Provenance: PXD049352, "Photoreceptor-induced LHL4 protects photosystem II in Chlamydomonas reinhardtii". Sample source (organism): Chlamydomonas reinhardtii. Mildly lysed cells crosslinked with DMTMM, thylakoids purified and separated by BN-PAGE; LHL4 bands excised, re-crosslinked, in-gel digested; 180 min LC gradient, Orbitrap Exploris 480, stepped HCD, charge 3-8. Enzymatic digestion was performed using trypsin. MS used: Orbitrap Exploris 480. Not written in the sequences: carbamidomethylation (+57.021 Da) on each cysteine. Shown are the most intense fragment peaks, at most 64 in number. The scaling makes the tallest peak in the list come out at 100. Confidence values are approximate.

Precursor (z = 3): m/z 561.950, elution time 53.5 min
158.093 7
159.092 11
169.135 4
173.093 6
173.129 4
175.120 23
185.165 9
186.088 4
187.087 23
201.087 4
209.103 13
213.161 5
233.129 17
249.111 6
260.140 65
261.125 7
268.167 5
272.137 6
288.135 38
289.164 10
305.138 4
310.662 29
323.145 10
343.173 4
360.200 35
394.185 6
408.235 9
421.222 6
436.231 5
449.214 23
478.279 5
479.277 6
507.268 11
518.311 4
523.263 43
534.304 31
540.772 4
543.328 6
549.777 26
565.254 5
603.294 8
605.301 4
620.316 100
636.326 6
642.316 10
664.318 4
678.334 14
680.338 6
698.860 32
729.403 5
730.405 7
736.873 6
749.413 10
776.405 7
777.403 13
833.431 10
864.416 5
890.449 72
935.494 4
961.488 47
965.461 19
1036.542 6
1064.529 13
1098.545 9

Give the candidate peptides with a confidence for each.
#1 TWLGQHAGGGVPYAGGR [0.99]

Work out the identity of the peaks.
158.093 -> y1-NH3 | 159.092 -> Imm-W | 175.120 -> y1 | 186.088 -> int(GQ) | 209.103 -> int(HA) | 233.129 -> int(PY-CO) | 260.140 -> a2 | 261.125 -> int(PY) | 272.137 -> y3-NH3 | 288.135 -> b2 | 289.164 -> y3 | 310.662 -> y6²⁺ | 323.145 -> int(GQH) | 343.173 -> y4-NH3 | 360.200 -> y4 | 394.185 -> int(GQHA) | 436.231 -> int(LGQH) | 523.263 -> y5 | 549.777 -> y12²⁺ | 603.294 -> y6-NH3 | 620.316 -> y6 | 642.316 -> y14²⁺ | 698.860 -> y15²⁺ | 776.405 -> y8 | 833.431 -> y9 | 890.449 -> y10 | 961.488 -> y11 | 965.461 -> b10 | 1064.529 -> b11 | 1098.545 -> y12